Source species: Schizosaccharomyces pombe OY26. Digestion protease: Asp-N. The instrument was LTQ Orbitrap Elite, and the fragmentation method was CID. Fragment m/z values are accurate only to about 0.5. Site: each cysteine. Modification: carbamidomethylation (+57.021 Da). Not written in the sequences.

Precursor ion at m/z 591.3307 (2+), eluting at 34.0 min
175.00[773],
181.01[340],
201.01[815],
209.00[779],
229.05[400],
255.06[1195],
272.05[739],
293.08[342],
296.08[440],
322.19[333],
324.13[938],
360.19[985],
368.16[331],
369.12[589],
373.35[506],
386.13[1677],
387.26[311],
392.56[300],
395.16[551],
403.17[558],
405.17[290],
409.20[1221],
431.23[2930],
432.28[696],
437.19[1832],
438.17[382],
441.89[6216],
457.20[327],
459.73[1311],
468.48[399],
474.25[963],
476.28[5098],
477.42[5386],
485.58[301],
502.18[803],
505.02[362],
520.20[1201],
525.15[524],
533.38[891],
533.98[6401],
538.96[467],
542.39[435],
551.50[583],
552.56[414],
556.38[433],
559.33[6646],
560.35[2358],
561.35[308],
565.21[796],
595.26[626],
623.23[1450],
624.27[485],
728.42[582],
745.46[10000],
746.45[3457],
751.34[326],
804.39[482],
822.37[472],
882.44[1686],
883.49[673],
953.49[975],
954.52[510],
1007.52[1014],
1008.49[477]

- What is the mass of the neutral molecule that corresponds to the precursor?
  Taking the proton mass 1.00728 off the m/z and then multiplying by 2 gives 1180.647 Da.

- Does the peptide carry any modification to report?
  No modifications to list.

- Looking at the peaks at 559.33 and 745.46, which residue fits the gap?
  Spacing 186.13 -> tryptophan (W), residue mass 186.08.

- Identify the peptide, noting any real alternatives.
  * DIAHWKAGKR	0.99

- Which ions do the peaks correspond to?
    745.46 y(6)
  559.33 y(5)
  533.98 y(9)^2
  441.89 y(7)^2
  477.42 y(8)^2
  746.45 y(6) isotope
  431.23 y(4)
  560.35 y(5) isotope
  437.19 b(4)
  882.44 y(7)
  623.23 b(5)
  409.20 a(4)
  1007.52 b(9)
  360.19 y(3)
  953.49 y(8)
  201.01 a(2)
  175.00 y(1)
  272.05 a(3)
  432.28 y(4) isotope
  883.49 y(7) isotope
  595.26 a(5)
  728.42 y(6)-17
  954.52 y(8) isotope
  624.27 b(5) isotope
  804.39 b(7)-18
  1008.49 b(9) isotope
  822.37 b(7)
  542.39 y(5)-17
  229.05 b(2)
  438.17 b(4) isotope
  751.34 b(6)

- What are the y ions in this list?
  y1, y3, y4, y5, y6, y7, y8 and y9.

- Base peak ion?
  That peak, m/z 745.46, is y(6): the last 6 residues (WKAGKR), charge 1+.